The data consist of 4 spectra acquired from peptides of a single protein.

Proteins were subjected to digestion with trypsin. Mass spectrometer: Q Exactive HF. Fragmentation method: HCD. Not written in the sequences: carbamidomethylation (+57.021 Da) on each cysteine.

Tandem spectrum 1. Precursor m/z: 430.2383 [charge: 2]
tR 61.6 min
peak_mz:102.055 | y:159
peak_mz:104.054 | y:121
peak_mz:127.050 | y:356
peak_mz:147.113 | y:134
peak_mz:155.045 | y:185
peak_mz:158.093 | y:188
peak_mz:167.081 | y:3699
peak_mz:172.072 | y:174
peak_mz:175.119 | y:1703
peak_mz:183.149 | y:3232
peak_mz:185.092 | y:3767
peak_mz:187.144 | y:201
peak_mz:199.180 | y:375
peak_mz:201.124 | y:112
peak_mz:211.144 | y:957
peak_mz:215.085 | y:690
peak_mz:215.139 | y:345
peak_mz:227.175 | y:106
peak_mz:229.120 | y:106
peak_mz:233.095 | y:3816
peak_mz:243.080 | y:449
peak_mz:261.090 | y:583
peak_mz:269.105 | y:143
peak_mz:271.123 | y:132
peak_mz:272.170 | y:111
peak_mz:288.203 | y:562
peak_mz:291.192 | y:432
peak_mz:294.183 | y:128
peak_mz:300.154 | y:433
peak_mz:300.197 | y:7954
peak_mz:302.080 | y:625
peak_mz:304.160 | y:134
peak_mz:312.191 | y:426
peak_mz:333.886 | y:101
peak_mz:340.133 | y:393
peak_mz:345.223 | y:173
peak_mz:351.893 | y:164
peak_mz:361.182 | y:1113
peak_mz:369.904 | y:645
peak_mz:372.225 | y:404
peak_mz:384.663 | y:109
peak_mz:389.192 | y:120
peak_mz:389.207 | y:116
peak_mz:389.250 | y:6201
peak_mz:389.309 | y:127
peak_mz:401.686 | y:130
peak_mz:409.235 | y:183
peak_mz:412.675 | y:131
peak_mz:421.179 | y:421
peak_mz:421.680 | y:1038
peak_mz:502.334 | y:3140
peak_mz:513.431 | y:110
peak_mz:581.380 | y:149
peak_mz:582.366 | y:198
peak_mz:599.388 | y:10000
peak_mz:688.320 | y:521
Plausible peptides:
* EMPITIR (confidence 0.99)
Marked peaks:
102.055 a1
104.054 immonium M
158.093 y1-NH3
175.119 y1
183.149 int. PI-CO
187.144 int. IT-CO
211.144 int. PI
215.139 int. IT
233.095 a2
243.080 b2-H2O
261.090 b2
288.203 y2
291.192 y5-H2O 2+
294.183 int. PIT-H2O
300.197 y5 2+
312.191 int. PIT
340.133 b3-H2O
372.225 y3-NH3
389.250 y3
502.334 y4
581.380 y5-H2O
582.366 y5-NH3
599.388 y5

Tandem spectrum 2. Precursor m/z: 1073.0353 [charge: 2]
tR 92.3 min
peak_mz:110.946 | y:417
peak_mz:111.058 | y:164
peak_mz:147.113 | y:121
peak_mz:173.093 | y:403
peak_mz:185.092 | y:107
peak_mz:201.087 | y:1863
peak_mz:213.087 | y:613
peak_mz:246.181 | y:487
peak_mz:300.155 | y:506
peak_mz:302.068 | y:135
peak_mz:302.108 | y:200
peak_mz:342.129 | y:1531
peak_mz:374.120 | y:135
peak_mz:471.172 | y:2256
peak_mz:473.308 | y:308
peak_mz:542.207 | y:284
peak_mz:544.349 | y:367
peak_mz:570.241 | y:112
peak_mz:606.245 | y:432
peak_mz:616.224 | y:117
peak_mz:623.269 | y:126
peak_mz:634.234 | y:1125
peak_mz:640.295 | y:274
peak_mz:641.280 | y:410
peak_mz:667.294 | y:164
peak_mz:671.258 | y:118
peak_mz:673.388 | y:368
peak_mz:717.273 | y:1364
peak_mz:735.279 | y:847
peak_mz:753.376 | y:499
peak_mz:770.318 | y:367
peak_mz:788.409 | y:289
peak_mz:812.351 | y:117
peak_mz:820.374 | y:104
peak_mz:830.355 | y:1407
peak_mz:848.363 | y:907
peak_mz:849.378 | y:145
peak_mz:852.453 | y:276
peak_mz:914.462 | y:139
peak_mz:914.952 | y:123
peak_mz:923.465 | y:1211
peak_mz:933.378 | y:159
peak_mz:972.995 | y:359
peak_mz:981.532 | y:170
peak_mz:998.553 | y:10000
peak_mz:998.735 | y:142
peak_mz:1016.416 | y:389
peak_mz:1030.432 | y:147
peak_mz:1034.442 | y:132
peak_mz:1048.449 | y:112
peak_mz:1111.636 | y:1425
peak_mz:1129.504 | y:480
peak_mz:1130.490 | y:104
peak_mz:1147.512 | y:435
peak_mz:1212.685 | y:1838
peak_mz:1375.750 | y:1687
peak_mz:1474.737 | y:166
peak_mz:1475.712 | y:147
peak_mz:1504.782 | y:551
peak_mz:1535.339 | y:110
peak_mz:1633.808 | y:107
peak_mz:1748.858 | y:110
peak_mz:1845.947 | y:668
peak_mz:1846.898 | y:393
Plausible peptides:
* AEVPDEEYTIPLDEANIVK (confidence 0.99)
Marked peaks:
147.113 y1
173.093 a2
185.092 int. PD-CO
201.087 b2
213.087 int. PD
246.181 y2
300.155 b3
342.129 int. PDE
374.120 int. DEE
471.172 int. PDEE
473.308 y4
544.349 y5
623.269 b6-H2O
634.234 int. PDEEY
640.295 int. PLDEAN
641.280 b6
673.388 y6
735.279 int. PDEEYT
770.318 b7
788.409 y7
914.462 y16-H2O 2+
914.952 y16-NH3 2+
923.465 y16 2+
933.378 b8
972.995 y17 2+
981.532 y9-NH3
998.553 y9
1016.416 b9-H2O
1034.442 b9
1111.636 y10
1129.504 b10-H2O
1147.512 b10
1212.685 y11
1375.750 y12
1504.782 y13
1748.858 y15

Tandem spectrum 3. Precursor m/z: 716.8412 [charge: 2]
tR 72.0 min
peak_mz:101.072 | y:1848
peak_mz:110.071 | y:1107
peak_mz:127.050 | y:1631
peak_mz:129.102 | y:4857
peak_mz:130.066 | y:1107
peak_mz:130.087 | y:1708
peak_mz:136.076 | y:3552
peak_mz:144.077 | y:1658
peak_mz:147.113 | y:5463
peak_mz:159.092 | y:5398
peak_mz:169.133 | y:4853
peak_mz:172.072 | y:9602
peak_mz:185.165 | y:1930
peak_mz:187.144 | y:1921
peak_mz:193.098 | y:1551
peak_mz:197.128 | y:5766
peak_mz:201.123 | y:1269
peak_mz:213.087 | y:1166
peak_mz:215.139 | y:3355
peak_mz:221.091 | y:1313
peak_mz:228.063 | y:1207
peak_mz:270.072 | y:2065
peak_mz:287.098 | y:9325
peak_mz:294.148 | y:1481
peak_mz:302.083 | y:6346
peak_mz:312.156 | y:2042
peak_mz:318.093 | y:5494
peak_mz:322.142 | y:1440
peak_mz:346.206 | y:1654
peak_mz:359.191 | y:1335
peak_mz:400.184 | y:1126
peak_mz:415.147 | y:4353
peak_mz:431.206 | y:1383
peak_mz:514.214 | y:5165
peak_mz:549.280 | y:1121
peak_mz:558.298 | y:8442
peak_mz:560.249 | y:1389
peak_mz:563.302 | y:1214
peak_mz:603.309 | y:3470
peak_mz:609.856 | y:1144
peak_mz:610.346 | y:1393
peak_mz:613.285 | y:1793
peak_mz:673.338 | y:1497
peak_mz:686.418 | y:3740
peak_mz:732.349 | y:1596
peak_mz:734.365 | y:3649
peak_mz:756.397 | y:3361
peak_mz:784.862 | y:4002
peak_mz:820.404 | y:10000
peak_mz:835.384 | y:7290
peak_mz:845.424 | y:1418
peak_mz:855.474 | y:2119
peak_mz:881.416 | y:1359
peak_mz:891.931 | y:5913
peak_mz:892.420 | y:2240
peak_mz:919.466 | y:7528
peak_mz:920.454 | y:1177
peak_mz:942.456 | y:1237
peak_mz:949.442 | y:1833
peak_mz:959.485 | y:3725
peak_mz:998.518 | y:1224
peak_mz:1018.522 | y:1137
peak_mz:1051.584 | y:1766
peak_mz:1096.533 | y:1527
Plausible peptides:
* SDDPVVFLEHM(ox)K (confidence 0.99)
Marked peaks:
110.071 immonium H
129.102 y1-H2O
130.087 y1-NH3
147.113 y1
294.148 y2
312.156 int. DPV
318.093 b3
415.147 b4
431.206 y3
514.214 b5
558.298 y9 2+
560.249 y4
613.285 b6
673.338 y5
820.404 y6
855.474 y7-CH4SO
919.466 y7
1018.522 y8

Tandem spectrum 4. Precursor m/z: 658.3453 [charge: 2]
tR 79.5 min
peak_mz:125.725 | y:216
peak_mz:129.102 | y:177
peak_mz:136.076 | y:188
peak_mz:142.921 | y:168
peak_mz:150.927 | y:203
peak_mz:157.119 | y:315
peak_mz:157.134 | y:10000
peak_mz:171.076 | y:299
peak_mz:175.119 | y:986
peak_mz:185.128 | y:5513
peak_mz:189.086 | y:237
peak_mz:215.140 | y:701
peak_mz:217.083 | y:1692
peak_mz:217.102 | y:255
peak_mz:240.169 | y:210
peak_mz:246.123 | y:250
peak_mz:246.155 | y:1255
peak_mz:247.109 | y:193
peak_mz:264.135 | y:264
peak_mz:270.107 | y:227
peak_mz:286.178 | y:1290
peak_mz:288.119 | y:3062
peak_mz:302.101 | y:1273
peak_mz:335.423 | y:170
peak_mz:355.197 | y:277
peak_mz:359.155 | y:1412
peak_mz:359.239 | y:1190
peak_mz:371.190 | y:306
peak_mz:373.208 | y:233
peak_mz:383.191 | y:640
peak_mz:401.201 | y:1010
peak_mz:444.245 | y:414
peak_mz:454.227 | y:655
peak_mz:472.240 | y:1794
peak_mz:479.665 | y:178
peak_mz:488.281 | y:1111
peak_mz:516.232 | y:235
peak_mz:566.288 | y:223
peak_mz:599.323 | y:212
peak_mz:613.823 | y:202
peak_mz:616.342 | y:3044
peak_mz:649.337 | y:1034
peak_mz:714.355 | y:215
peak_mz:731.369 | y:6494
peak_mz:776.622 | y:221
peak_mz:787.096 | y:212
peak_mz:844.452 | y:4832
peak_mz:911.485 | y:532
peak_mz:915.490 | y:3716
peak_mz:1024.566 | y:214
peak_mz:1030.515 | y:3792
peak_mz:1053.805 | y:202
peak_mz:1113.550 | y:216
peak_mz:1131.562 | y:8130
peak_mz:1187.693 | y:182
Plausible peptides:
* AITDALDQELAR (confidence 0.99)
Marked peaks:
157.134 a2
175.119 y1
185.128 b2
189.086 int. TD-CO
215.140 int. IT
217.083 int. TD
246.155 y2
270.107 int. TDA-H2O
286.178 b3
288.119 int. TDA
359.239 y3
371.190 int. QEL
373.208 a4
383.191 b4-H2O
401.201 b4
444.245 a5
454.227 b5-H2O
472.240 b5
488.281 y4
566.288 y10 2+
613.823 y11-H2O 2+
616.342 y5
649.337 prec-H2O 2+
731.369 y6
844.452 y7
915.490 y8
1030.515 y9
1113.550 y10-H2O
1131.562 y10

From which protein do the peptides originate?
Alpha-ketoacid dehydrogenase subunit beta (BSQ49_00270, A0A3S6QLL6, Liquorilactobacillus hordei).

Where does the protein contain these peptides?
AITDALDQELAR (9-20), EMPITIR (110-116), SDDPVVFLEHMK (164-175), AEVPDEEYTIPLDEANIVK (182-200).

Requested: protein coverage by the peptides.
In residues: 50 of 325, or 15%.